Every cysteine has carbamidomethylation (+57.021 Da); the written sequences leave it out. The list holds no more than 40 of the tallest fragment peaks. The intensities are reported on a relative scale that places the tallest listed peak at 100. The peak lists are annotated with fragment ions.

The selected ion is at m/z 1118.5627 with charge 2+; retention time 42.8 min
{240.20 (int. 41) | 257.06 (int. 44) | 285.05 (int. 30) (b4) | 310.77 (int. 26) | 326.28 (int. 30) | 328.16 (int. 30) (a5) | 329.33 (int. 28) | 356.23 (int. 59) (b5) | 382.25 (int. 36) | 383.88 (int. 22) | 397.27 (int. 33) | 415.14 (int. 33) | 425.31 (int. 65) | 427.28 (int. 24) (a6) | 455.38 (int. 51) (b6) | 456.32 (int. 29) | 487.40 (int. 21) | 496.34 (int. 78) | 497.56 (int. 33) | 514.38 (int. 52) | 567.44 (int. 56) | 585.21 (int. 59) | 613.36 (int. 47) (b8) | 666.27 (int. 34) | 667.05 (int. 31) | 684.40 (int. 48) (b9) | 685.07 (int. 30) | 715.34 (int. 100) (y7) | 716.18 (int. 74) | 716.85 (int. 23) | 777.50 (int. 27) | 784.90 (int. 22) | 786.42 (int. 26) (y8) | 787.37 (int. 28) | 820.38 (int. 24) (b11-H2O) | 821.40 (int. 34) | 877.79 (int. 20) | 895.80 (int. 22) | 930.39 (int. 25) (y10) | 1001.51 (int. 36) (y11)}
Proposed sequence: GGAVAVSAAPGSAAPAAGSAPAAAEEK
Est. probability: 0.90
Alternatives: none found
Elemental formula: C94H154N28O35; Share of listed intensity explained: 33%; Bond coverage: 9 of 26; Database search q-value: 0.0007; Measured neutral mass: 2235.111 Da; Termini: one end was not made by the enzyme

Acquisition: Sample origin: Mus musculus. Sample conditions: material: oncogene-expressing (E1A, HRas G12V) mouse embryonic fibroblasts; genotype: control shRNA (Renilla); medium: DMEM with 10% FBS. Proteins were proteolysed with trypsin. The instrument was Orbitrap Eclipse, and the fragmentation method was HCD. Fragments were measured at unit resolution, so match them within 0.5 m/z.